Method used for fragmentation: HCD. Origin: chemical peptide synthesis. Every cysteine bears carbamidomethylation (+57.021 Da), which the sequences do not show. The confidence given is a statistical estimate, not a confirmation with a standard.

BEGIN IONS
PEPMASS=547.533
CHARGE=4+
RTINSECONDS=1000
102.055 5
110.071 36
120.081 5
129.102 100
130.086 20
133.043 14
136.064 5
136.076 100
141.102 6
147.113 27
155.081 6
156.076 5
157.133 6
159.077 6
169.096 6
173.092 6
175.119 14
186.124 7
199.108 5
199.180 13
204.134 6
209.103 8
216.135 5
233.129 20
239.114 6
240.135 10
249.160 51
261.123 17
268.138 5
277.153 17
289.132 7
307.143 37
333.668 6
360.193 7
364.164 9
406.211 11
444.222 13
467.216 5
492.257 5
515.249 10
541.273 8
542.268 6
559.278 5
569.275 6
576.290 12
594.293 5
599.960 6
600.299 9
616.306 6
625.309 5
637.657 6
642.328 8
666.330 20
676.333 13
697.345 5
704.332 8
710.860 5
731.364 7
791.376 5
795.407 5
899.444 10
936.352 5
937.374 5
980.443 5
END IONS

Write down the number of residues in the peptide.
Peptide length = 18 residues.

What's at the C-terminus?
K, that is, lysine.

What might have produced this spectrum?
* YLIAHQRTHSGEKPYVCK [confident, 99%]

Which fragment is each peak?
147.113 = y1, 307.143 = y2, 406.211 = y3, 569.275 = y4, 666.330 = y5, 333.668 = y5++, 731.364 = y12++, 795.407 = y13++, 576.290 = y14+++, 899.444 = y15++, 599.960 = y15+++, 637.657 = y16+++, 277.153 = b2, 697.345 = b12++, 129.102 = y1-H2O, 130.086 = y1-NH3, 289.132 = y2-H2O, 249.160 = a2, 209.103 = int. AH, 233.129 = int. PY-CO, 239.114 = int. TH, 261.123 = int. PY, 360.193 = int. PYV, 102.055 = E immonium, 110.071 = H immonium, 133.043 = C(cam) immonium, 136.076 = Y immonium, 600.299 = y15+++ 13C

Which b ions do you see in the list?
b2 and b12.

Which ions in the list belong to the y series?
y1, y2, y3, y4, y5, y12, y13, y14, y15 and y16.

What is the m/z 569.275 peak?
The annotation at m/z 569.275 is y4, which stands for the last 4 residues (YVCK), charge 1+.